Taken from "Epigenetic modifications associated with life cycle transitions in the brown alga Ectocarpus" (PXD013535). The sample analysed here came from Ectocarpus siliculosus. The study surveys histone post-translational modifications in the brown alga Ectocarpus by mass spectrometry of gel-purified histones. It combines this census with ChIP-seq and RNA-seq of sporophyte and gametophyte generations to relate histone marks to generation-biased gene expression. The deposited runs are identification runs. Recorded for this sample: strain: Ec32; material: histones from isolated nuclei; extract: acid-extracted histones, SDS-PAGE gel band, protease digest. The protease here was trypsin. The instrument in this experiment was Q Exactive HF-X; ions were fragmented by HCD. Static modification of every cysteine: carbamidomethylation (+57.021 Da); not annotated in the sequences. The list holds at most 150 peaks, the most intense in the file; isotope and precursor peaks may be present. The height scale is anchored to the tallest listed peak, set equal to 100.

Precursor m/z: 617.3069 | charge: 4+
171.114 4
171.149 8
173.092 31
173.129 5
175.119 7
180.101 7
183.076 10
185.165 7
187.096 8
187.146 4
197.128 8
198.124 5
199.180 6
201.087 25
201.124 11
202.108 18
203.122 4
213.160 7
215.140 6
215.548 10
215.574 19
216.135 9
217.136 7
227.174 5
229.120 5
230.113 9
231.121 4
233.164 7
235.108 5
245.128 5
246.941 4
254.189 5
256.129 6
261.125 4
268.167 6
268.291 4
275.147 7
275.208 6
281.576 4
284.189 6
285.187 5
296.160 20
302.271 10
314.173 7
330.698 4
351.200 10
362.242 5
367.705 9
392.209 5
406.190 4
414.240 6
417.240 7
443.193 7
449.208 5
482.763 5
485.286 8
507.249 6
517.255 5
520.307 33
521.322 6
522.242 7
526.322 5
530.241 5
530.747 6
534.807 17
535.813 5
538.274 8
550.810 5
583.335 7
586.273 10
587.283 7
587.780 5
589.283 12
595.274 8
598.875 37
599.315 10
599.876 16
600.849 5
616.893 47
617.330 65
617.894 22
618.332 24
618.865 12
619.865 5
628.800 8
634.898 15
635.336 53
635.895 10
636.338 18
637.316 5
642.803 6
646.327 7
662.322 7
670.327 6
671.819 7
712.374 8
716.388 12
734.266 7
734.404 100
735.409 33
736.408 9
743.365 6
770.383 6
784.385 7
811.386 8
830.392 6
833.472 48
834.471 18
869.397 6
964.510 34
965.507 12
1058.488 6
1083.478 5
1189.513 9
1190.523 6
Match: EALM(+15.99)TTVHAMTATQMVVDGTSKK [more likely than not]; EALMTTVHAM(+15.99)TATQMVVDGTSKK [less likely]
Same sequence; the site is what is uncertain.
From protein: Glyceraldehyde-3-phosphate dehydrogenase (GAP, D7FSU9)
Residues: 214-236
Fragment annotation, assuming the first: y7 (734.40), y6 (635.34), y8 (833.47), y9 (964.51), y5 (520.31), y7 isotope (735.41), a2 (173.09), b2 (201.09), b3-H2O (296.16), y6 isotope (636.34), y8 isotope (834.47), y9 isotope (965.51), y7-H2O (716.39), internal-TV (201.12), b2-H2O (183.08), y7²⁺ (367.71), y7 2nd isotope (736.41), internal-TQ (230.11), internal-SK (216.14), y10-NH3²⁺ (538.27), y8²⁺ (417.24), b3 (314.17), y15²⁺ (784.39), b4-H2O (443.19), y2 (275.21), y9²⁺ (482.76), internal-TV-CO (173.13), internal-SK-H2O (198.12), y3 (362.24), internal-M(+15.99)TTV (449.21), internal-LM(+15.99) (261.13)